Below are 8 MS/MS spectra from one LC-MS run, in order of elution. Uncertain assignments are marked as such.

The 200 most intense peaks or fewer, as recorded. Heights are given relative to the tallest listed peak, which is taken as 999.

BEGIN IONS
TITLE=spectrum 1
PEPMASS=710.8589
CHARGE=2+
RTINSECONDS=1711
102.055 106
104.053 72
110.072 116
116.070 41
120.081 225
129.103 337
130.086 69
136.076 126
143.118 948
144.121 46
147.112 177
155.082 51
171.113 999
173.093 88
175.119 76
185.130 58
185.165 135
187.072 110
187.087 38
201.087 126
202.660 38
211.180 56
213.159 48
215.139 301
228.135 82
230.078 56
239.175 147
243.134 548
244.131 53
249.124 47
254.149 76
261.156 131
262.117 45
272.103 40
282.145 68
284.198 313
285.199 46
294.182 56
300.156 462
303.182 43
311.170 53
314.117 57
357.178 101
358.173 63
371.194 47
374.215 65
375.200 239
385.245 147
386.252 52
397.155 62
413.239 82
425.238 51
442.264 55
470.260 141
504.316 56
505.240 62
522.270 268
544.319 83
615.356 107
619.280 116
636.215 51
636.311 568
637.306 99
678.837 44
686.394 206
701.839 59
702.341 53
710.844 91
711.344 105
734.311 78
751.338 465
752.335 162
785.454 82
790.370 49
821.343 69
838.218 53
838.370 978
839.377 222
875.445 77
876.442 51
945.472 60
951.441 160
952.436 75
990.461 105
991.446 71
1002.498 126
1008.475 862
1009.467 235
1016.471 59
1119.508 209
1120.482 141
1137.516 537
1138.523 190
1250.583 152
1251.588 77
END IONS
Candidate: AVIEGLSN[Deamidated]NFNNK (more likely than not); alternatively AVIEGLSNN[Deamidated]FNNK (less likely)
Localization is not certain.
Assignments for the leading candidate: 102.055: imm E, 120.081: imm F, 129.103: y1-H2O, 130.086: y1-NH3, 143.118: a2, 144.121: a2 M+1, 147.112: y1, 171.113: b2, 185.165: internal VI-CO, 187.072: internal EG, 213.159: internal VI, 215.139: internal IE-CO, 230.078: internal N[Deamidated]N, 243.134: internal IE, 244.131: y2-NH3, 261.156: y2, 262.117: internal NF, 282.145: internal IEG-H2O, 284.198: b3, 285.199: b3 M+1, 300.156: internal IEG, 358.173: y3-NH3, 375.200: y3, 385.245: a4, 386.252: a4 M+1, 413.239: b4, 442.264: a5, 470.260: b5, 505.240: y4-NH3, 522.270: y4, 619.280: y5-NH3, 636.311: y5, 734.311: y6-NH3, 751.338: y6, 752.335: y6 M+1, 821.343: y7-NH3, 838.370: y7, 839.377: y7 M+1, 990.461: y9-H2O, 991.446: y9-NH3, 1008.475: y9, 1119.508: y10-H2O, 1120.482: y10-NH3, 1137.516: y10, 1138.523: y10 M+1

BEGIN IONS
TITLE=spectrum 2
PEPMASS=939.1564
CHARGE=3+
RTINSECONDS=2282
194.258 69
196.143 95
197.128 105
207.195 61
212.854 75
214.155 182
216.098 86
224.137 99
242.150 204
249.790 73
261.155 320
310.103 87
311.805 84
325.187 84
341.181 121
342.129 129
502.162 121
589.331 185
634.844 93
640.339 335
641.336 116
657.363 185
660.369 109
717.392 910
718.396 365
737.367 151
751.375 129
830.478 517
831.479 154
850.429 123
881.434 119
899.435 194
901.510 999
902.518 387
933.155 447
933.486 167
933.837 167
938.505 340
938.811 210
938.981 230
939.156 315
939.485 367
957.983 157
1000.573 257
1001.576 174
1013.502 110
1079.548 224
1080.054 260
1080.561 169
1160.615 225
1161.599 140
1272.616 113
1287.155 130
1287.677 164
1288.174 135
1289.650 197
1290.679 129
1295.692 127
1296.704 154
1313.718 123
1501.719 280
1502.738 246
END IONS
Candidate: QLTGKEPFKGINPDEC[Carbamidomethyl]VAIGASIQGGK picked at isotope +1 (highly likely)
Assignments: 214.155: a2, 216.098: internal GAS, 224.137: b2-H2O, 242.150: b2, 261.155: y3, 325.187: b3-H2O, 342.129: internal PDE, 502.162: internal PDEC[Carbamidomethyl], 589.331: y6, 640.339: b6-NH3, 641.336: b6-NH3 M+1, 657.363: b6, 660.369: y7, 717.392: y8, 718.396: y8 M+1, 751.375: y15++, 830.478: y9, 831.479: y9 M+1, 899.435: b16-NH3++, 901.510: y10, 902.518: y10 M+1, 933.155: precursor-NH3+++, 933.486: precursor-NH3+++ M+1, 1000.573: y11, 1001.576: y11 M+1, 1079.548: y21++, 1080.054: y21++ M+1, 1080.561: y21++ M+2, 1160.615: y12, 1272.616: y13-NH3, 1287.155: y25++, 1289.650: y13, 1295.692: b12-H2O, 1296.704: b12-NH3, 1313.718: b12, 1501.719: y15

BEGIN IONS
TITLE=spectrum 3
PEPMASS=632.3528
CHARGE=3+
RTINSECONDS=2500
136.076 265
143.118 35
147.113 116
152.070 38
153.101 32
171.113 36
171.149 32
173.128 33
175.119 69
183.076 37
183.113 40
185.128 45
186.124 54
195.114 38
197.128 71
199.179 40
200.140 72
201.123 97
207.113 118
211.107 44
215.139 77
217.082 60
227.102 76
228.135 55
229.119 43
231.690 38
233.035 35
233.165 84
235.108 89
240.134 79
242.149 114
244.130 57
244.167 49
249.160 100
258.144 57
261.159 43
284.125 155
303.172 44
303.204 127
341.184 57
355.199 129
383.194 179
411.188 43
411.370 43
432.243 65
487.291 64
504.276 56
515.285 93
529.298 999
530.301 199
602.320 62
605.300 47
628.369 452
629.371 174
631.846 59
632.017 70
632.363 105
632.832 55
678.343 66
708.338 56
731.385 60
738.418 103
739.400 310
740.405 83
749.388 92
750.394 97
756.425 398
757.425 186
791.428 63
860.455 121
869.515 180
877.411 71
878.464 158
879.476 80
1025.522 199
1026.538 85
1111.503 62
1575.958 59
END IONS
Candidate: YIKESGISFIQVPEGVK picked at isotope +1 (almost certain)
Assignments: 136.076: imm Y, 143.118: internal GI-CO, 147.113: y1, 171.113: internal GI, 173.128: internal IS-CO, 183.113: internal IS-H2O, 197.128: internal VP, 200.140: internal QV-CO, 201.123: internal IS, 207.113: internal SF-CO, 217.082: internal ES, 227.102: internal PE, 228.135: internal QV, 233.165: internal FI-CO, 235.108: internal SF, 240.134: internal KE-H2O, 242.149: internal IQ, 249.160: a2, 258.144: internal KE, 261.159: internal FI, 284.125: internal PEG, 303.204: y3, 383.194: internal VPEG, 432.243: y4, 529.298: y5, 530.301: y5 M+1, 628.369: y6, 629.371: y6 M+1, 632.017: precursor+++, 678.343: b6, 738.418: y7-H2O, 739.400: y7-NH3, 740.405: y7-NH3 M+1, 756.425: y7, 757.425: y7 M+1, 791.428: b7, 860.455: b8-H2O, 869.515: y8, 878.464: b8, 1025.522: b9

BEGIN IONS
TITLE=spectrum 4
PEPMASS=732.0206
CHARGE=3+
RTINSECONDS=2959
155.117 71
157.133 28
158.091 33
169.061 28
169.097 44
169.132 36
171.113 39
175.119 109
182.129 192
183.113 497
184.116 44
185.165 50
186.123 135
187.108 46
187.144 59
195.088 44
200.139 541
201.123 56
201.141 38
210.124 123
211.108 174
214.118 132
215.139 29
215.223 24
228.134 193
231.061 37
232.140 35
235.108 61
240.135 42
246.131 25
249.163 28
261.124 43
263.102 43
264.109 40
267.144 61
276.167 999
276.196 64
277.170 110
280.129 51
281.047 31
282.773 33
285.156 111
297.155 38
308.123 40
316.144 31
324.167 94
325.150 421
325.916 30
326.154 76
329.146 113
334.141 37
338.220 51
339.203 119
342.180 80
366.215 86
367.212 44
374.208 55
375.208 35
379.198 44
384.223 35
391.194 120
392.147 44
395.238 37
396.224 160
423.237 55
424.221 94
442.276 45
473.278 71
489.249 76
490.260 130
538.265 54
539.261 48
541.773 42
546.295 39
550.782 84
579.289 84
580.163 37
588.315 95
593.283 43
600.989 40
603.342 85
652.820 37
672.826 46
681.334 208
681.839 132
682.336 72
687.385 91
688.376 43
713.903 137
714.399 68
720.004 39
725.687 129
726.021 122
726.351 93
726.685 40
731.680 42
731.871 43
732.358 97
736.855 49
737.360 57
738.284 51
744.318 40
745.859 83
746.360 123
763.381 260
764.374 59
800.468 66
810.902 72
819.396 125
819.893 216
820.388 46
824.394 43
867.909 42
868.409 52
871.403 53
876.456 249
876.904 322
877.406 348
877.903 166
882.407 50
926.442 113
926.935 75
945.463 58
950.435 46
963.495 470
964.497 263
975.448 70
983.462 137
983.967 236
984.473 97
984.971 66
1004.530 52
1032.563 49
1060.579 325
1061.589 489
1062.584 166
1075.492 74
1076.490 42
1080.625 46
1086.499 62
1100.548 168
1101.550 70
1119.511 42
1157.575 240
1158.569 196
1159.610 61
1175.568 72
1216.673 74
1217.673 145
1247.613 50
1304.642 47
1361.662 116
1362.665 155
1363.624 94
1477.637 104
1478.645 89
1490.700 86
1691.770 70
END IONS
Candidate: QVNVDFEGFGHSLC[Carbamidomethyl]IVDTR picked at isotope +1 (almost certain)
Assignments: 158.091: y1-NH3, 175.119: y1, 183.113: internal SL-H2O, 184.116: internal SL-H2O M+1, 186.123: internal VN-CO, 195.088: internal GH, 200.139: a2, 201.123: internal SL, 201.141: a2 M+1, 210.124: b2-H2O, 211.108: b2-NH3, 214.118: internal VN, 228.134: b2, 235.108: internal DF-CO, 263.102: internal DF, 276.167: y2, 277.170: y2 M+1, 324.167: b3-H2O, 325.150: b3-NH3, 326.154: b3-NH3 M+1, 329.146: internal NVD, 334.141: internal FEG, 342.180: b3, 391.194: y3, 392.147: internal DFE, 423.237: b4-H2O, 424.221: b4-NH3, 490.260: y4, 538.265: b5-H2O, 541.773: y9-H2O++, 550.782: y9++, 579.289: y10++, 603.342: y5, 652.820: y11++, 672.826: y12-NH3++, 681.334: y12++, 681.839: y12++ M+1, 682.336: y12++ M+2, 725.687: precursor-H2O+++, 726.021: precursor-H2O+++ M+1, 726.351: precursor-H2O+++ M+2, 726.685: precursor-H2O+++ M+3, 731.680: precursor+++, 736.855: y13-H2O++, 737.360: y13-H2O++ M+1, 745.859: y13++, 746.360: y6-NH3, 763.381: y6, 819.396: y14++, 819.893: y14++ M+1, 820.388: y14++ M+2, 867.909: y15-H2O++, 868.409: y15-H2O++ M+1, 871.403: b8-H2O, 876.456: y7, 876.904: y15++, 877.406: y15++ M+1, 877.903: y15++ M+2, 926.442: y16++, 926.935: y16++ M+1, 950.435: b17-H2O++, 963.495: y8, 964.497: y8 M+1, 983.462: y17++, 983.967: y17++ M+1, 984.473: y17++ M+2, 984.971: y17++ M+3, 1075.492: b10-H2O, 1076.490: b10-H2O M+1, 1100.548: y9, 1101.550: y9 M+1, 1157.575: y10, 1158.569: y10 M+1, 1304.642: y11, 1361.662: y12, 1362.665: y12 M+1, 1490.700: y13

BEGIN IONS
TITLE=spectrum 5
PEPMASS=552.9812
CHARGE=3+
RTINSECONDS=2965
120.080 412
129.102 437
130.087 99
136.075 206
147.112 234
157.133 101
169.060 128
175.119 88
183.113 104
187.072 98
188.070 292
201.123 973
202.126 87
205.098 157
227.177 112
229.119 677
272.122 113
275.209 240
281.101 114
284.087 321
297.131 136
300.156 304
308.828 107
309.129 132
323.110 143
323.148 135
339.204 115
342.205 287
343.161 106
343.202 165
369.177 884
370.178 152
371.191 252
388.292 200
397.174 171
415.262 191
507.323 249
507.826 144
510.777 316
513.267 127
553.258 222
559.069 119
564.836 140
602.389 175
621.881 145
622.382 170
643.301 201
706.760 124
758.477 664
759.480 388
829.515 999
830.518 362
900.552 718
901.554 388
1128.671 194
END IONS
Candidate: EGDILDLAAGVDVIKK picked at isotope +1 (almost certain)
Assignments: 129.102: y1-H2O, 130.087: y1-NH3, 147.112: y1, 169.060: b2-H2O, 187.072: b2, 275.209: y2, 284.087: b3-H2O, 300.156: internal DLA, 342.205: internal DIL, 343.161: internal AGVD, 371.191: internal DLAA, 388.292: y3, 397.174: b4-H2O, 415.262: y8++, 507.323: y10++, 507.826: y10++ M+1, 564.836: y11++, 602.389: y5, 643.301: b6, 758.477: y7, 759.480: y7 M+1, 829.515: y8, 830.518: y8 M+1, 900.552: y9, 901.554: y9 M+1, 1128.671: y11

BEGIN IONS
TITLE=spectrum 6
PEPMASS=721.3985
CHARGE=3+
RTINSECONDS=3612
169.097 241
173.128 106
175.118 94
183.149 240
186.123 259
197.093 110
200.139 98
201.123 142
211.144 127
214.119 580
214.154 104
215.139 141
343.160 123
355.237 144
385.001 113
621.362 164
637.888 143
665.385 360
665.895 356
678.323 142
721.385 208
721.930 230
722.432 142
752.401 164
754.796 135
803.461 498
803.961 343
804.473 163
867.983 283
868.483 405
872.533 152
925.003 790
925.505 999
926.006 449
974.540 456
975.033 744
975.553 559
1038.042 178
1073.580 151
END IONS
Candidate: VNVNEYLPLRDVVFNTLR picked at isotope +1 (highly likely)
Assignments: 175.118: y1, 186.123: a2, 197.093: b2-NH3, 214.119: b2, 343.160: internal VNE, 665.385: y11++, 803.461: y13++, 803.961: y13++ M+1, 867.983: y14++, 868.483: y14++ M+1, 925.003: y15++, 925.505: y15++ M+1, 926.006: y15++ M+2, 974.540: y16++

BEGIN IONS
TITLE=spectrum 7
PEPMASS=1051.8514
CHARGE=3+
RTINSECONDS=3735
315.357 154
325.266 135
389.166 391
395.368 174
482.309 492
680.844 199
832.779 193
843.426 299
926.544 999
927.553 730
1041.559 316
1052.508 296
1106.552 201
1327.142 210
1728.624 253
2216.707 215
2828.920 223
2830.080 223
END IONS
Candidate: AMWIFYEHPETTFDDVKDPFTVPPLR picked at isotope +2 (about even)
Assignments: 389.166: b3, 482.309: y4, 926.544: y8, 927.553: y8 M+1, 1041.559: y9

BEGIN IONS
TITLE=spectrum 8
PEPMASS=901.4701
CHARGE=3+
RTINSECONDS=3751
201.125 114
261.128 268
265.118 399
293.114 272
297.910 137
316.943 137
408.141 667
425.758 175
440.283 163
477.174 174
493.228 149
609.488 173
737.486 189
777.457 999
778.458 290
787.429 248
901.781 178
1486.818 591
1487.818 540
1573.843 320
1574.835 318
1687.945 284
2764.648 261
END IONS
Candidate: YEDISFIM[Oxidation]ISPEELQIPEYLKK picked at isotope +1 (about even)
Assignments: 201.125: internal IS, 261.128: internal IM[Oxidation], 265.118: a2, 293.114: b2, 408.141: b3, 777.457: y6, 778.458: y6 M+1, 787.429: y13++, 1486.818: y12, 1487.818: y12 M+1, 1573.843: y13, 1574.835: y13 M+1

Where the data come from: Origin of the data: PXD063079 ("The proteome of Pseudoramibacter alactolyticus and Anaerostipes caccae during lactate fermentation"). The study's record names Anaerostipes caccae and Pseudoramibacter alactolyticus. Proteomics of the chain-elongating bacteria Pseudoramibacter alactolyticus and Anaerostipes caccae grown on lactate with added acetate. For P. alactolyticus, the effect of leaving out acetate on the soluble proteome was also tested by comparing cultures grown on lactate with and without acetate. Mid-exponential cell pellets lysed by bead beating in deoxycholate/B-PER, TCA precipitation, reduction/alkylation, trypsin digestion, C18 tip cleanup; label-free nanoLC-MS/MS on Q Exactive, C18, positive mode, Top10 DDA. Sample details: material: cells; time: mid-exponential phase. The proteins underwent trypsin digestion. Setup: Q Exactive, HCD.